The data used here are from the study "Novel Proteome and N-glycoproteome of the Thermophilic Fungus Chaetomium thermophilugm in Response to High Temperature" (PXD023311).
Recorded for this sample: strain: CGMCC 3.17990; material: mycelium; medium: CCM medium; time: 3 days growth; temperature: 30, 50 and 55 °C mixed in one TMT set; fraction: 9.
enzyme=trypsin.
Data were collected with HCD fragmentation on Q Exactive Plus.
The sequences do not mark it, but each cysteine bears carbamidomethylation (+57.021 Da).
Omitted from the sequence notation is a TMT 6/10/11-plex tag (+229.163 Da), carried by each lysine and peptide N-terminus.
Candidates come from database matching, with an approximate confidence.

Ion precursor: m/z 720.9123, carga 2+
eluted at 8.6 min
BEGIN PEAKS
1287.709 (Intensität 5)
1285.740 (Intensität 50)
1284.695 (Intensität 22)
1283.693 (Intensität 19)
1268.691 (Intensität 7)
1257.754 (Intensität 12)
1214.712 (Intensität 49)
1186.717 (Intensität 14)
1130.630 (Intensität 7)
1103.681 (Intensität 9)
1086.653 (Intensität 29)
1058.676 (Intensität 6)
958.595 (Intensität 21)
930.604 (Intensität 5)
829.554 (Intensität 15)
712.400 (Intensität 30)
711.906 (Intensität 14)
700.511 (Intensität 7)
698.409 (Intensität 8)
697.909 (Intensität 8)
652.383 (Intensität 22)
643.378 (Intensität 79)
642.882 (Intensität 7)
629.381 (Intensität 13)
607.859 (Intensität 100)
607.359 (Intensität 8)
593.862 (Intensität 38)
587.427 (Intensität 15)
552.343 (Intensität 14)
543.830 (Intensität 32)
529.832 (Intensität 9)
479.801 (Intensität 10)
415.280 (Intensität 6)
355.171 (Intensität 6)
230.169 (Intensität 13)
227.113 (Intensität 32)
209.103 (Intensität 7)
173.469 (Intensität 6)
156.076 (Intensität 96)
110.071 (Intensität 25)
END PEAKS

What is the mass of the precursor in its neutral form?
1439.810 Da, where the mass equals 2 times (m/z − 1.00728).

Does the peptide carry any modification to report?
No.

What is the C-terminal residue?
H (histidine).

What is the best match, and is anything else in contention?
KLEEQQAH
Assignment confidence: very strong

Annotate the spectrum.
H immonium at 110.071; y1 at 156.076; y2-H2O at 209.103; y2 at 227.113; cleaved tag at 230.169; y3 at 355.171; b4++ at 479.801; b5++ at 543.830; b1 at 587.427; b6++ at 607.859; b7++ at 643.378; b2 at 700.511; precursor-H2O++ at 711.906; precursor-NH3++ at 712.400; b3 at 829.554; a4 at 930.604; b4 at 958.595; b5 at 1086.653; a6 at 1186.717; b6 at 1214.712; a7 at 1257.754; b7 at 1285.740

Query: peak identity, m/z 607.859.
Peak m/z 607.859 -> b6++: the first 6 residues (KLEEQQ), charge 2+.